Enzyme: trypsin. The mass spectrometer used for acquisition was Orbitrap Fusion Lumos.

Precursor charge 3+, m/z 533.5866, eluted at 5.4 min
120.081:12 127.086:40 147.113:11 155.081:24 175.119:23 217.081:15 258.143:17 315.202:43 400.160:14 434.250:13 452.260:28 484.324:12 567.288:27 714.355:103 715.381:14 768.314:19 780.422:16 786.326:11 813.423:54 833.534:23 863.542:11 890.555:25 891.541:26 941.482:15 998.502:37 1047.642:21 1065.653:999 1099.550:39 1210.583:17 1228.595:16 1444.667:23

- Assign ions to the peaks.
  - 120.081: imm(F)
- 127.086: a2
- 147.113: y1
- 155.081: b2
- 315.202: y3
- 400.160: internal FDH
- 434.250: y4-H2O
- 452.260: y4
- 567.288: y5
- 714.355: y6
- 768.314: b9-H2O
- 786.326: b9
- 813.423: y7
- 941.482: y9
- 998.502: y10
- 1099.550: y11
- 1210.583: y12-H2O
- 1228.595: y12
- 1444.667: y14

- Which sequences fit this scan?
  GPSEETGGAVFDHPAK (confidence 99%)

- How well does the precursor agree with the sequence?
  Theoretical m/z = 533.5864, thus error = +0.5 ppm.

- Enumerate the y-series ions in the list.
  y1, y3, y4, y5, y6, y7, y9, y10, y11, y12 and y14.

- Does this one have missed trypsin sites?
  Missed cleavages: none.

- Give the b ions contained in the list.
  b2 and b9.